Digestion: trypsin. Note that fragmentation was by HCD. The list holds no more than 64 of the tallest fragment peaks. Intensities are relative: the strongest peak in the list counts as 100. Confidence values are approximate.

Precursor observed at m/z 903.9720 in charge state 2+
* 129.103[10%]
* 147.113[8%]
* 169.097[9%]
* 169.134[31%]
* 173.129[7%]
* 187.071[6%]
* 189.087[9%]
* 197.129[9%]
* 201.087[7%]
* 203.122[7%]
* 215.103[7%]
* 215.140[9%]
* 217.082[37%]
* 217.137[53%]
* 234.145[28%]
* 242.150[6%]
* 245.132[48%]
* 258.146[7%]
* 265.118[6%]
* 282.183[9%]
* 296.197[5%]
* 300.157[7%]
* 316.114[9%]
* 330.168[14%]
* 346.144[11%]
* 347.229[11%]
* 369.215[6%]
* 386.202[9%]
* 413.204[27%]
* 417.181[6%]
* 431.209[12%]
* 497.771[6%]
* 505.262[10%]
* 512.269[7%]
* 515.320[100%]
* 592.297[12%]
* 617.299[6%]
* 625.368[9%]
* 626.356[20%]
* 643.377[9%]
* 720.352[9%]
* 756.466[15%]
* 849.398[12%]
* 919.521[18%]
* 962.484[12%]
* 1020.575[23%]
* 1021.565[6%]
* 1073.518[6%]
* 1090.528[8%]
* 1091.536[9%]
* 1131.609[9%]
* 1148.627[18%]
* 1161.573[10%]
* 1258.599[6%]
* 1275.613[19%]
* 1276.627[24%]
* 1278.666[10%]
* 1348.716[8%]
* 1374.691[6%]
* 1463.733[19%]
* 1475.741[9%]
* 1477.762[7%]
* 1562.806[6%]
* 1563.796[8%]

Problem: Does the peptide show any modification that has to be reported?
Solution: No, nothing to report.

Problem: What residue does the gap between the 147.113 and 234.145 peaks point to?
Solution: Taking the difference yields 87.032, in agreement with serine (S), residue mass 87.032.

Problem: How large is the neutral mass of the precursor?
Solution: Neutral mass: 1805.929 Da; formula: (m/z − 1.00728) × 2.

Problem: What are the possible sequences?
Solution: IMVDAEQTYLQPAISK - 99%

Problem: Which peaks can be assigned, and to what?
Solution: 147.113 (y1), 234.145 (y2), 347.229 (y3), 515.320 (y5), 643.377 (y6), 756.466 (y7), 919.521 (y8), 1020.575 (y9), 1148.627 (y10), 1348.716 (y12), 1463.733 (y13), 1562.806 (y14), 245.132 (b2), 129.103 (y1-H2O), 625.368 (y6-H2O), 626.356 (y6-NH3), 1131.609 (y10-NH3), 217.137 (a2), 169.097 (internal PA), 187.071 (internal DA), 201.087 (internal AE), 215.103 (internal VD), 242.150 (internal LQ), 265.118 (internal TY), 282.183 (internal PAI), 316.114 (internal DAE), 346.144 (internal MVD), 369.215 (internal PAIS), 417.181 (internal MVDA), 1563.796 (y14 13C)
Apparently also in the isolation window: SEITVNAQLEQSTEQK (2+, m/z 902.95): 217.082 (b2), 330.168 (b3), 505.262 (y4), 592.297 (y5), 720.352 (y6), 849.398 (y7), 962.484 (y8), 1161.573 (y10), 1275.613 (y11), 1374.691 (y12), 1475.741 (y13)